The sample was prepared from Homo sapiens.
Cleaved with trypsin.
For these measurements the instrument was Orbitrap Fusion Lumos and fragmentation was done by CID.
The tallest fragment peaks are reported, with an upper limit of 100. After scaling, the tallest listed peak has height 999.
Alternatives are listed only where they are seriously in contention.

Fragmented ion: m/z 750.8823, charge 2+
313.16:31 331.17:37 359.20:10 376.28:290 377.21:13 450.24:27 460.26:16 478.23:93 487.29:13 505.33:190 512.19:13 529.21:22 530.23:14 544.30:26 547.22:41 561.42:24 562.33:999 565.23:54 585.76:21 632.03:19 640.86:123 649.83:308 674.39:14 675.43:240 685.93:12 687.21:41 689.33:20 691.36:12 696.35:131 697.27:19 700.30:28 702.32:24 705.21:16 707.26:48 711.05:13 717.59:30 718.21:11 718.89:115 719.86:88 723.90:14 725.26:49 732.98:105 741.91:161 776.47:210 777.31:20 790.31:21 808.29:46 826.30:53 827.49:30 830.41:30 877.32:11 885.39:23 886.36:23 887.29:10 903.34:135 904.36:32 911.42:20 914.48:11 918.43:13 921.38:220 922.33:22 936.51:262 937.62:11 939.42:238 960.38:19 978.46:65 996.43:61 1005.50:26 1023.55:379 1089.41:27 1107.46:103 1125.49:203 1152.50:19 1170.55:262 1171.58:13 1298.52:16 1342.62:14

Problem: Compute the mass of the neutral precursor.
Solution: 1499.750 Da, where the mass equals 2 times (m/z − 1.00728).

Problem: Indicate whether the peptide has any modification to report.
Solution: Yes; carbamidomethylation on C6 and a TMT 6/10/11-plex tag on K11.

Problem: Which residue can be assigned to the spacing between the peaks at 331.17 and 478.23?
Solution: Delta = 147.06; match: phenylalanine (F) (residue mass 147.07).

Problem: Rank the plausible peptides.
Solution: TTQFSC(cam)TLGEK(tmt)
Certainty: 99%

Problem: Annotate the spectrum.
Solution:
331.17	b3+
376.28	y1+
450.24	a4+
460.26	y6-NH3++
478.23	b4+
505.33	y2+
562.33	y3+
649.83	y9++
675.43	y4+
691.36	y10-H2O++
707.26	b6-H2O+
776.47	y5+
911.42	a8+
921.38	b8-H2O+
936.51	y6+
939.42	b8+
978.46	b9-H2O+
996.43	b9+
1005.50	y7-H2O+
1023.55	y7+
1107.46	b10-H2O+
1125.49	b10+

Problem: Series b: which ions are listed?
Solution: b3, b4, b8, b9 and b10.

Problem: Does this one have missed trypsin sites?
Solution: Count: 0.